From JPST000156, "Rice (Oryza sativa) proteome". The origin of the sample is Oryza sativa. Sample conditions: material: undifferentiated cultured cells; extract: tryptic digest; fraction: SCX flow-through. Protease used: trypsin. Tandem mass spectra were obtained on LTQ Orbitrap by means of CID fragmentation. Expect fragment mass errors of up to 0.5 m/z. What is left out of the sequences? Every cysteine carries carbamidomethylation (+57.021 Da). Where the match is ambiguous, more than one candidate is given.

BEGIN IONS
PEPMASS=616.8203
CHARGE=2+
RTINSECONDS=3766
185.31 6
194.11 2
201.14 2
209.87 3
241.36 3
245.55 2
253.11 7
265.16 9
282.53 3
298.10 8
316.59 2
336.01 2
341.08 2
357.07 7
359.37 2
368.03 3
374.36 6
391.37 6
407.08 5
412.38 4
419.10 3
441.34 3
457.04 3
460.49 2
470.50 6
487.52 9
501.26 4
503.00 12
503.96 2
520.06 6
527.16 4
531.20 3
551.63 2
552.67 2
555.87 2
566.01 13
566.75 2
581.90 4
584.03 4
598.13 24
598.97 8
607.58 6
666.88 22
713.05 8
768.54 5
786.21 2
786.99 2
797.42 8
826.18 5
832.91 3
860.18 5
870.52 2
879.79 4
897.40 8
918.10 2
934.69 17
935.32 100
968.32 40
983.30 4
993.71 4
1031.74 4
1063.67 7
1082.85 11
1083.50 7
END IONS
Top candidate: IALPGNFLAADM
Probability correct: 99%
Modifications: none; Calculated mass: 1231.6271 Da; Intensity explained: 43%; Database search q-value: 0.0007; Observed mass: 1231.626 Da
Assigned peaks:
- 265.16: y2 +DM
- 336.01: y3 +A
- 407.08: y4 +A
- 520.06: y5 +L
- 935.32: y9
- 298.10: b3 +IAL
- 566.01: b6 +PGN
- 713.05: b7 +F
- 897.40: b9 +LA
- 968.32: b10 +A
- 1083.50: b11 +D